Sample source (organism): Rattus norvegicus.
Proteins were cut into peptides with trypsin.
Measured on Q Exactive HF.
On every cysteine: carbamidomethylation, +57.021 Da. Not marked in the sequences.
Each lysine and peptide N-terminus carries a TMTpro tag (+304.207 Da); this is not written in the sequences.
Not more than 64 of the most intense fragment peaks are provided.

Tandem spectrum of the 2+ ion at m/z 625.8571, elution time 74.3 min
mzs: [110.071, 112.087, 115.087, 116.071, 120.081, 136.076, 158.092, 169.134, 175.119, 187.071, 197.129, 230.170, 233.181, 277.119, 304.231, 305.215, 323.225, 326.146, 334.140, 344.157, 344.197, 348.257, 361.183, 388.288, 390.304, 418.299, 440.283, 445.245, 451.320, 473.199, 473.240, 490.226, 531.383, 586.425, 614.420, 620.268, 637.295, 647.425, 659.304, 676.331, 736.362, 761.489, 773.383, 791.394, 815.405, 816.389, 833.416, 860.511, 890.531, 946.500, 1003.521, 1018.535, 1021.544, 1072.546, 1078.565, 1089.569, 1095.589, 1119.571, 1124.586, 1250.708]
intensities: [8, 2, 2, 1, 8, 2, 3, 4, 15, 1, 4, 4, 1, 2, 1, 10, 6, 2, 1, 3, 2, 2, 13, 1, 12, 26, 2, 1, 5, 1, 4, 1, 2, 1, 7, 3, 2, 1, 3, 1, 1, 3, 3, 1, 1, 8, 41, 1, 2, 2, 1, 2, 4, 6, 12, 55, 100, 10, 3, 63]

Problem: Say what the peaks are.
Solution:
y1: 175.119
y3: 361.183
y4: 490.226
y5: 637.295
y6: 736.362
y7: 833.416
b1: 418.299
b3: 614.420
b4: 761.489
b5: 890.531
y1-17: 158.092
y3-17: 344.157
y4-17: 473.199
y5-17: 620.268
y7-18: 815.405
y7-17: 816.389
a1: 390.304
a3: 586.425
precursor: 1250.708
internal FEG: 334.140
internal PVF: 344.197
internal PVFE: 473.240
internal PVFEGE: 659.304
Imm-R-17: 112.087
Imm-F: 120.081
whole tag: 305.215

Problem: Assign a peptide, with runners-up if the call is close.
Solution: IPVFEGER
P(correct): 0.99